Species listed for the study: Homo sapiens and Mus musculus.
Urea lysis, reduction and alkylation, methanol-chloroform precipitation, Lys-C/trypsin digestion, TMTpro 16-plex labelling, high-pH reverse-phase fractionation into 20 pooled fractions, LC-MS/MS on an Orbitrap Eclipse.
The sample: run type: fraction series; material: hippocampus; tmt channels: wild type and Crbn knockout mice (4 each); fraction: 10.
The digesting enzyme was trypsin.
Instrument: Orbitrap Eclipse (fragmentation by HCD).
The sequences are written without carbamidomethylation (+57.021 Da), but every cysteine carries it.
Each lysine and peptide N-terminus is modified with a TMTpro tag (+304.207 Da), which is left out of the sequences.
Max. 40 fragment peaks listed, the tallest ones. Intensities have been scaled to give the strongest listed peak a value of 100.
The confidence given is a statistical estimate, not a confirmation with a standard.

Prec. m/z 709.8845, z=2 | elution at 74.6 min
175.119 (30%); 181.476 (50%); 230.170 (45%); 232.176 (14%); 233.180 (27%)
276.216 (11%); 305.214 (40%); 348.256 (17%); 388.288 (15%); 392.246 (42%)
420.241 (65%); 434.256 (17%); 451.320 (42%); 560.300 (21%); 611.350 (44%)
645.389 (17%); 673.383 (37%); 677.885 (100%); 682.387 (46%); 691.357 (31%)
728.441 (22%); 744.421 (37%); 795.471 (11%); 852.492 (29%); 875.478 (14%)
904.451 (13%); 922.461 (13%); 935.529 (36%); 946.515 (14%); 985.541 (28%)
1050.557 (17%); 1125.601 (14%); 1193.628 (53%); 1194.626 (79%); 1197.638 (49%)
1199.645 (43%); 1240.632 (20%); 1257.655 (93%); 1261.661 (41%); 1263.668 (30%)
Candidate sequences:
  DM(ox)GLACK 99%
Modifications: oxidation on M2
Error: -0.7 ppm
Intensity explained: 41%
Cleavages seen: 6 of 6
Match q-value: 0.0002
Protein: Cytochrome c oxidase assembly factor 7 (Coa7, Q921H9)
Location: 167-173
Organism: Mus musculus
Neutral mass: 1417.754 Da
Labelled peaks:
677.89  precursor-CH4SO++
420.24  b1
682.39  y3
611.35  y2
451.32  y1
392.25  a1
305.21  tag ion
744.42  b5-CH4SO
673.38  b4-CH4SO
935.53  y6-CH4SO
852.49  y5
560.30  b3-CH4SO
904.45  b6-CH4SO
795.47  y4
Another precursor seems to contribute: EQEIAAVQAR (2+), giving y1 175.12, b3 691.36, y7 728.44, b5 875.48, b6 946.52, y9 985.54